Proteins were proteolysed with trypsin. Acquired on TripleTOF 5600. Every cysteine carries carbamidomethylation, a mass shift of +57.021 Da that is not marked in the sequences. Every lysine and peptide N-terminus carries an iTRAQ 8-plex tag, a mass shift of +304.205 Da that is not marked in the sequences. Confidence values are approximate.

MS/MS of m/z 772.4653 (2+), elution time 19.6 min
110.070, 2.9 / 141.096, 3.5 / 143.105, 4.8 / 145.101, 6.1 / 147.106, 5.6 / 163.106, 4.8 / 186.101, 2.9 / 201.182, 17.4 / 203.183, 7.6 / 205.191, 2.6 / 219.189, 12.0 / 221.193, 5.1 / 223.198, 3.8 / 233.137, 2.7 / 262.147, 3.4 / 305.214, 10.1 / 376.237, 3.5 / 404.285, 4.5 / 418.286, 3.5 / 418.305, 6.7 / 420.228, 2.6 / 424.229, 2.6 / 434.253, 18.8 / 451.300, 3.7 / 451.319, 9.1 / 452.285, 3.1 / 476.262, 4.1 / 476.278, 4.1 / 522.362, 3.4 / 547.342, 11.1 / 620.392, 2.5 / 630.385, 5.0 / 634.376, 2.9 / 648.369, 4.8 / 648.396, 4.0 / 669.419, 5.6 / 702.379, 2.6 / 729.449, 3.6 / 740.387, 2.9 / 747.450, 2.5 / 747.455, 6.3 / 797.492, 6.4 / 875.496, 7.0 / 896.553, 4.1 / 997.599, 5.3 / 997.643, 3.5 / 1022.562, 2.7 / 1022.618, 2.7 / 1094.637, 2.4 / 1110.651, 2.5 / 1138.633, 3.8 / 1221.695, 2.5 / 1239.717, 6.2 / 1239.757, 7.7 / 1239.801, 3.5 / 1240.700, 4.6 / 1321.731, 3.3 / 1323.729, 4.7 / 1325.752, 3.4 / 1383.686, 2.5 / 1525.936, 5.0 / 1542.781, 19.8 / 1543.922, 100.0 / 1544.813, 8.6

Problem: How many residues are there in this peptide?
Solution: It contains 8 residues.

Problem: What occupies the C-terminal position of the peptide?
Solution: Lysine (K)

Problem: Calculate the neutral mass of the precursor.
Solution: The value is 1542.916 Da, the product of (m/z − 1.00728) and 2.

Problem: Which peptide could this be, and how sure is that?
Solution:
1. EITVQFAK (confidence 99%)

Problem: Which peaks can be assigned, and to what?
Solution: y1 = 451.32; y2 = 522.36; y3 = 669.42; y4 = 797.49; y5 = 896.55; y6 = 997.60; b1 = 434.25; b2 = 547.34; b3 = 648.40; b4 = 747.46; b3-H2O = 630.39; b4-H2O = 729.45; a3 = 620.39; whole tag = 305.21

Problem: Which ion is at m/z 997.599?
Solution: The peak at m/z 997.599 is y6: the last 6 residues (TVQFAK), charge 1+.

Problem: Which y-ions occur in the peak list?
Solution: y1, y2, y3, y4, y5 and y6.

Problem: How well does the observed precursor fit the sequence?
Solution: The error is -4.6 ppm, given a calculated m/z of 772.4688.